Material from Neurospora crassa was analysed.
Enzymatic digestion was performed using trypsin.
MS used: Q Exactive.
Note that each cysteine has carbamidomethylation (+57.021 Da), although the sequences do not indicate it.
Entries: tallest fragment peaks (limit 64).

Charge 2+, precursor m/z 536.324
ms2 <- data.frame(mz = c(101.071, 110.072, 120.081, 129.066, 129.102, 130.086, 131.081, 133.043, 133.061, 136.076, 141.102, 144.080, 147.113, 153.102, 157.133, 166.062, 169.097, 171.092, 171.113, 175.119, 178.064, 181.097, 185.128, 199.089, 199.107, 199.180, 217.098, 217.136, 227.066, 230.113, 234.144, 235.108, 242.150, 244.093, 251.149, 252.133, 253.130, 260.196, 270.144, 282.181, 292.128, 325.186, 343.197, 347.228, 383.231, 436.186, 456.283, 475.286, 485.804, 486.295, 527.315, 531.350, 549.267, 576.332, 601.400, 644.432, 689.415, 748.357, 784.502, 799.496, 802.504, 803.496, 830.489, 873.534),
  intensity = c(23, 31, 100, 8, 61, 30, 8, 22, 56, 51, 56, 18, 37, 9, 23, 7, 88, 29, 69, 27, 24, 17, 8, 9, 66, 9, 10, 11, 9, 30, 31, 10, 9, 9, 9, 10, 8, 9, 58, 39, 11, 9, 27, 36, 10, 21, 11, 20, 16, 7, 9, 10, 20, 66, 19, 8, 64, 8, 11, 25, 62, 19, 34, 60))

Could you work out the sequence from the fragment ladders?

At charge 2+, a precursor m/z of 536.324 gives a neutral mass of 1070.633 Da.

y series from the C-terminal end, starting value H2O + H+ (19.018):
y1 147.113: +128.095 = K
y2 234.144: +87.031 = S
y3 347.228: +113.084 = L/I
y4 475.286: +128.058 = Q
y5 576.332: +101.046 = T
y6 689.415: +113.083 = L/I
y7 802.504: +113.089 = L/I
y8 873.534: +71.030 = A
Spacing between the final y ion and MH+: 198.11 = a mass that would fit P + T

b series, read from the N-terminus, starting from a proton (1.007):
b2 199.107: +198.100 = a mass that would fit P + T
b3 270.144: +71.037 = A
b4 383.231: +113.087 = L/I

Result: [gap 198.100]ALLTQLSK, incomplete where a mass is shown. Each L may be isoleucine.

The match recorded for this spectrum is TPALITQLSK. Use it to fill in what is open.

198.100: TP, 198.100 by calculation
Calculated mass 1070.634 Da; observed 1070.633 Da.

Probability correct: 99%
Peak identities:
y1	147.113
y2	234.144
y3	347.228
y4	475.286
y5	576.332
y6	689.415
y7	802.504
y8	873.534
y9++	485.804
b2	199.107
b3	270.144
b4	383.231
y1-H2O	129.102
y1-NH3	130.086
y7-H2O	784.502
b2-H2O	181.097
b3-H2O	252.133
a2	171.113
a3	242.150
p-H2O++	527.315
PAL internal	282.181
ITQ-H2O internal	325.186
ITQ internal	343.197
LITQ internal	456.283
immonium Q	101.071